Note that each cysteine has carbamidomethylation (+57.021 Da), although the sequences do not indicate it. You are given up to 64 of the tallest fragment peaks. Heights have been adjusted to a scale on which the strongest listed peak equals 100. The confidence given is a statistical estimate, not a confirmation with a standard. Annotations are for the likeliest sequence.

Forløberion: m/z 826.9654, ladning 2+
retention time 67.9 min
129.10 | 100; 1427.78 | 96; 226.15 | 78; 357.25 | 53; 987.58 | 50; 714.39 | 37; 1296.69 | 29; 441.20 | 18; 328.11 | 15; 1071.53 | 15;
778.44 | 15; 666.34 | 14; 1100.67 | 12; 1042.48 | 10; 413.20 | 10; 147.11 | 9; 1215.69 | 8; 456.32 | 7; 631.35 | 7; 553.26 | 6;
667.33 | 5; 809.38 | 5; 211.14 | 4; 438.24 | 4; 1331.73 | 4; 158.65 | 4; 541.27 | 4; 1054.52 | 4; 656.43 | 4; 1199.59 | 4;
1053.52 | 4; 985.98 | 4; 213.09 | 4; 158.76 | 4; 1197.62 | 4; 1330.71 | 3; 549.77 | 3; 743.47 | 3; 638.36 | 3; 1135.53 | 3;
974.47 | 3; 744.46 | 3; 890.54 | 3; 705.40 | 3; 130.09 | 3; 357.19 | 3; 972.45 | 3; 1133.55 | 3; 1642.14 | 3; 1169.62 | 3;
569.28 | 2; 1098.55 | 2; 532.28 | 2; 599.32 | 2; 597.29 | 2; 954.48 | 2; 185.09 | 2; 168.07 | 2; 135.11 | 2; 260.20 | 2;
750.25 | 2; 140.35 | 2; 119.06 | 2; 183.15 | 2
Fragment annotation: 129.10 (y1-H2O) | 130.09 (y1-NH3) | 147.11 (y1) | 183.15 (int(LP-CO)) | 185.09 (int(PD-CO)) | 211.14 (int(LP)) | 213.09 (int(PD)) | 226.15 (b2) | 260.20 (y2) | 328.11 (int(PDD)) | 357.25 (y3) | 438.24 (b4) | 441.20 (int(PDDL)) | 456.32 (y4) | 532.28 (int(PFSTV)) | 541.27 (b10-NH3(2+)) | 549.77 (b10(2+)) | 553.26 (b5) | 599.32 (b11(2+)) | 631.35 (int(PFSTVV)) | 656.43 (y6) | 666.34 (b6) | 705.40 (y13-H2O(2+)) | 714.39 (y13(2+)) | 743.47 (y7) | 778.44 (y14(2+)) | 890.54 (y8) | 987.58 (y9) | 1098.55 (b10) | 1100.67 (y10) | 1169.62 (a11) | 1197.62 (b11) | 1215.69 (y11) | 1296.69 (b12) | 1330.71 (y12) | 1427.78 (y13)
Peptide candidates: {"PKPDDLPFSTVVPLK": "99%"}
Theoretical neutral mass: 1651.9185 Da
Precursor error: -1.4 ppm
Bonds covered: 14 of 14
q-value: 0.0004
Protein: Beta-2-glycoprotein 1 (APOH, P02749)
Residues: 24-38
Measured neutral mass: 1651.916 Da
Order not fixed by the main ion series: none

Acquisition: The specimen is from Homo sapiens. The sample: material: colon biopsy tissue; clinical group: severe ulcerative colitis; treatment: none (no infliximab history). Digestion protease: trypsin. The instrument in this experiment was Orbitrap Exploris 480; ions were fragmented by HCD.